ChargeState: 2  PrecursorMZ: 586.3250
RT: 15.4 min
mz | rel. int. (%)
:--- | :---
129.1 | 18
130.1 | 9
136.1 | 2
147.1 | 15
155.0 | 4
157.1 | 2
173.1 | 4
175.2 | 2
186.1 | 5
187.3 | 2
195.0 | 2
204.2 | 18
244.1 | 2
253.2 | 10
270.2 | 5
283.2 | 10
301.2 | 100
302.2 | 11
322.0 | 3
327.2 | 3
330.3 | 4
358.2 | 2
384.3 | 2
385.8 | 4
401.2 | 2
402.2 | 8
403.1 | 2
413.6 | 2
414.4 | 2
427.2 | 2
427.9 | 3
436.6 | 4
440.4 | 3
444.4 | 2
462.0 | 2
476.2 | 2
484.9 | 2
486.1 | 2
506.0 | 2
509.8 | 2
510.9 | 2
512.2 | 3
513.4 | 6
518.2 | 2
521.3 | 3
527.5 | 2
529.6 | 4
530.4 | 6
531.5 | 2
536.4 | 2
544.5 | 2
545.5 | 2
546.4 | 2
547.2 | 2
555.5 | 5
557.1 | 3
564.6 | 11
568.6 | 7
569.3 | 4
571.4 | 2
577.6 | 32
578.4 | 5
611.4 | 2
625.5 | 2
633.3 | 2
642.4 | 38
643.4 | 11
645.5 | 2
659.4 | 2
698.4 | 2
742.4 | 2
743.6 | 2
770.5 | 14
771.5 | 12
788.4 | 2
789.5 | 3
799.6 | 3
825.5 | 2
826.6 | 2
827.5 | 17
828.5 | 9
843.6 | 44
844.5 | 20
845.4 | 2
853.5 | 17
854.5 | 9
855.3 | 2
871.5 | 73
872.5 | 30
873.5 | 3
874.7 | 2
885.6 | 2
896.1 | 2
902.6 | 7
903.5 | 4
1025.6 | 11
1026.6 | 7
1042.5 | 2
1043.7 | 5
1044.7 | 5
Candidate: IRLGSDQTPGK
How sure: 99%
Chemical formula: C49H86N16O17; Error: -0.2 ppm; Matched intensity: 64%; Bond coverage: 8 of 10; Order not fixed by the main ion series: I1-R2, S5-D6
Peak assignments: y(3) (301.2) | b(8) (871.5) | a(8) (843.6) | b(6) (642.4) | prec-H2O++ (577.6) | b(8) isotope (872.5) | y(1)-H2O (129.1) | y(2) (204.2) | b(8)-H2O (853.5) | y(1) (147.1) | b(7) (770.5) | b(6) isotope (643.4) | b(10) (1025.6) | y(3)-H2O (283.2) | b(2)-NH3 (253.2) | y(4) (402.2) | y(9) (902.6) | b(10) isotope (1026.6) | y(5) (530.4) | b(2) (270.2) | y(9) isotope (903.5) | y(8) (789.5) | b(4) (440.4) | y(4)-H2O (384.3) | a(7) (742.4) | y(5) isotope (531.5) | y(4) isotope (403.1)

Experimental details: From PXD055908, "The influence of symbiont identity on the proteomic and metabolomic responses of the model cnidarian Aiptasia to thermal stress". Sample from Exaiptasia diaphana. Sample details: material: host tissue fraction (symbionts removed). Digestion was done with trypsin. The peptide ions were fragmented by HCD; the mass spectrometer was Orbitrap Fusion Lumos. Expect fragment mass errors of up to 0.5 m/z.